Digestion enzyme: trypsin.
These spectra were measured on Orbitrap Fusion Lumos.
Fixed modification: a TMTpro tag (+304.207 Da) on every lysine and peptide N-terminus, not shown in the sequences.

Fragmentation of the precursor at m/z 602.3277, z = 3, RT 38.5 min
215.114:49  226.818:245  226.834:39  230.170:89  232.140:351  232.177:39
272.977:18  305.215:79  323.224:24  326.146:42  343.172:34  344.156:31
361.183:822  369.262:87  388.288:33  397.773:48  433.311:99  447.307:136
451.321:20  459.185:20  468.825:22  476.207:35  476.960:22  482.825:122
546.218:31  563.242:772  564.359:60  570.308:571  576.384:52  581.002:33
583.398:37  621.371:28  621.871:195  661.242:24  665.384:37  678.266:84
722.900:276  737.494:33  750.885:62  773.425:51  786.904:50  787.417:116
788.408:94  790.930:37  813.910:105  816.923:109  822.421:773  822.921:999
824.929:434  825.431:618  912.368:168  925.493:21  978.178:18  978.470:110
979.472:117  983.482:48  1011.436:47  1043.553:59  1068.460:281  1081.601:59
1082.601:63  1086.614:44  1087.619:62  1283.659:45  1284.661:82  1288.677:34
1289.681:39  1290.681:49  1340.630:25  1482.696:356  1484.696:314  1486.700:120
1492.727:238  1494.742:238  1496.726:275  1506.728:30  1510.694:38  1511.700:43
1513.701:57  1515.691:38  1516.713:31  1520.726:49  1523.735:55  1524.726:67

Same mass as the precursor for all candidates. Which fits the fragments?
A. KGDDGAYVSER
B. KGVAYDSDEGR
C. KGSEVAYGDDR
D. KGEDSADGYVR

KGVAYDSDEGR (B). Match counts for b and y ions: 5 for A, 17 for B, 4 for C and 4 for D.

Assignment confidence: confident, 99%
Explained peaks: 232.140 is y2 | 361.183 is y3 | 476.207 is y4 | 563.242 is y5 | 678.266 is y6 | 912.368 is y8 | 1011.436 is y9 | 1068.460 is y10 | 369.262 is b1^2 | 397.773 is b2^2 | 447.307 is b3^2 | 482.825 is b4^2 | 564.359 is b5^2 | 621.871 is b6^2 | 665.384 is b7^2 | 722.900 is b8^2 | 787.417 is b9^2 | 215.114 is y2-17 | 343.172 is y3-18 | 344.156 is y3-17 | 459.185 is y4-17 | 546.218 is y5-17 | 661.242 is y6-17 | 305.215 is cleaved tag